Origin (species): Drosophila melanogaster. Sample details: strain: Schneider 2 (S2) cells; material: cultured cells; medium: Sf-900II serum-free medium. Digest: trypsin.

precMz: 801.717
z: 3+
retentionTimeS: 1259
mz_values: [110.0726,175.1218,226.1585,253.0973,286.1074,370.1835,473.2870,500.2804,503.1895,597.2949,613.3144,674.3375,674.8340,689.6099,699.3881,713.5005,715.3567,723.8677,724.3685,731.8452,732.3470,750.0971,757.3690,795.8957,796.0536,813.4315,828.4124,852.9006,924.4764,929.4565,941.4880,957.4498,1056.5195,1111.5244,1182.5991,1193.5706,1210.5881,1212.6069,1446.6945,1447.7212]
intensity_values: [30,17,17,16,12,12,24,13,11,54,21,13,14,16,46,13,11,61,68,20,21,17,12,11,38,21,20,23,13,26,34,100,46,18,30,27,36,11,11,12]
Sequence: RGLGGGDGSAEPGVHDQNPEGLQR
ID confidence: secure, 99%
Modified residues: none
Share of listed intensity explained: 86%
Backbone bonds with an ion: 12 of 23
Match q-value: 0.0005
Protein match: Y-box protein (yps, O46173)
Taxon: Drosophila melanogaster
Residues whose order the peaks leave open: R1-D7, G8-S9, P12-G13, P19-E20, G21-Q23
Ions assigned:
ion	m/z
imm. H	110.07
y1	175.12
int HD	253.10
b9-H2O^2	370.18
y4	473.29
y10^2	597.29
b7	613.31
b15^2	674.34
b15^2 iso1	674.83
y6	699.39
y13-NH3^2	715.36
y13^2	723.87
y13^2 iso1	724.37
b16^2	731.85
b16^2 iso1	732.35
b9	757.37
p-NH3^3	796.05
y7	813.43
b10	828.41
b18^2	852.90
y8-NH3	924.48
a11	929.46
y8	941.49
b11	957.45
y9	1056.52
b13	1111.52
a14	1182.60
y10	1193.57
b14	1210.59